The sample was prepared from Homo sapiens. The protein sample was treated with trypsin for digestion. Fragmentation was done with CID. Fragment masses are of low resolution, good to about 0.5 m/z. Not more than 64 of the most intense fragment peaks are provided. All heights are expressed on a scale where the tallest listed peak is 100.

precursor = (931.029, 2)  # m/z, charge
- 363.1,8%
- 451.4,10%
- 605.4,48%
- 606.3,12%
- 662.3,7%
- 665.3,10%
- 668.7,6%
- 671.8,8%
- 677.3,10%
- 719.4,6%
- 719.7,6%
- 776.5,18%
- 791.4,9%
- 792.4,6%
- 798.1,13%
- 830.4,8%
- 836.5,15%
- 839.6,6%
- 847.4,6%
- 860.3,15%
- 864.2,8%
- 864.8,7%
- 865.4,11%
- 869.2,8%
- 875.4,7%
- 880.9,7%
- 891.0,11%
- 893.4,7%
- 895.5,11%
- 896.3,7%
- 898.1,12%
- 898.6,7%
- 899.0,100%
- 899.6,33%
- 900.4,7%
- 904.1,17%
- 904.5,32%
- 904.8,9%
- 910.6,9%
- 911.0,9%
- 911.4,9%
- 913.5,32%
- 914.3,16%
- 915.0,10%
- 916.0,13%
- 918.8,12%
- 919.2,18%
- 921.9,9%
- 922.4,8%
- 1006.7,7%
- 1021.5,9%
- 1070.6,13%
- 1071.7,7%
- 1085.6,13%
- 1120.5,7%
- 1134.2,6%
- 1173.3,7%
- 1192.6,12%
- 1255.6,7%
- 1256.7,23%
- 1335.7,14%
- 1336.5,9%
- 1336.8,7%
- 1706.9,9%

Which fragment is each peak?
[(451.4, "y1"), (605.4, "y3"), (791.4, "y4"), (1085.6, "y6"), (1255.6, "y8"), (677.3, "b4"), (776.5, "b5"), (1070.6, "b7"), (1256.7, "b8"), (1335.7, "b9-H2O"), (895.5, "a6"), (921.9, "prec-H2O²⁺"), (1071.7, "b7 iso1"), (1336.5, "b9-H2O iso1")]

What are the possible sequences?
(tmtpro)-SLTAVFM(ox)WPGK(tmtpro)
Estimated confidence: near certain
Alternatives: none close

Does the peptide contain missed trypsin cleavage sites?
No site was missed.

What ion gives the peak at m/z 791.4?
The annotation at m/z 791.4 is y4, which stands for the last 4 residues (WPGK), charge 1+.

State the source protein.
Equilibrative nucleoside transporter 1 (SLC29A1, Q99808), residues 346 to 356.

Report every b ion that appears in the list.
b4, b5, b7 and b8.